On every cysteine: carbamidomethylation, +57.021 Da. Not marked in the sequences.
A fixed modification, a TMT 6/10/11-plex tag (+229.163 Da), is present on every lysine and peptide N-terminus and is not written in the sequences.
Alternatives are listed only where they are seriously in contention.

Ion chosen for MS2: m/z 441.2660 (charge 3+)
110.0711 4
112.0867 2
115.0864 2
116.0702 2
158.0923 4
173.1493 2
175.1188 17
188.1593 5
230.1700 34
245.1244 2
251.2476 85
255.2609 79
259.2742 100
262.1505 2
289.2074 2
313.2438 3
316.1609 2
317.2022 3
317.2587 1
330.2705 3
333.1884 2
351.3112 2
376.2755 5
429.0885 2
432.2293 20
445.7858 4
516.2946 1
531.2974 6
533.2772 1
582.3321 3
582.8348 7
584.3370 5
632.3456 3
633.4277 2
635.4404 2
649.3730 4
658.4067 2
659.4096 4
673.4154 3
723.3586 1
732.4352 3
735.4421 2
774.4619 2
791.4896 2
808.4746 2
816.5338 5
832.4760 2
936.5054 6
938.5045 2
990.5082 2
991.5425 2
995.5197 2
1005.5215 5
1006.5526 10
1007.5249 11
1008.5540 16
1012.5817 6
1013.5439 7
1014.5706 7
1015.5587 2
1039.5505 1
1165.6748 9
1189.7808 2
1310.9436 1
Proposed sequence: SDVTKASR, probability 90%
Modifications: only the fixed ones
Formula: C50[13C]8H102N14[15N]2O18
Intensity explained: 20%
Bond coverage: 7 of 7
Neutral mass: 1320.776 Da
Order not shown by the fragments: none
Peaks accounted for:
112.0867  immonium R-17
158.0923  y1-17
175.1188  y1
230.1700  whole tag
245.1244  y2-17
262.1505  y2
289.2074  a1
316.1609  y3-17
317.2022  b1
333.1884  y3
432.2293  b2
445.7858  y6^2+
531.2974  b3
632.3456  b4
673.4154  y4-17
774.4619  y5-17
791.4896  y5

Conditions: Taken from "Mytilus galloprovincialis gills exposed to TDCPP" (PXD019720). Sample species: Mytilus galloprovincialis. Protease used: trypsin. Instrument used: LTQ Orbitrap Elite.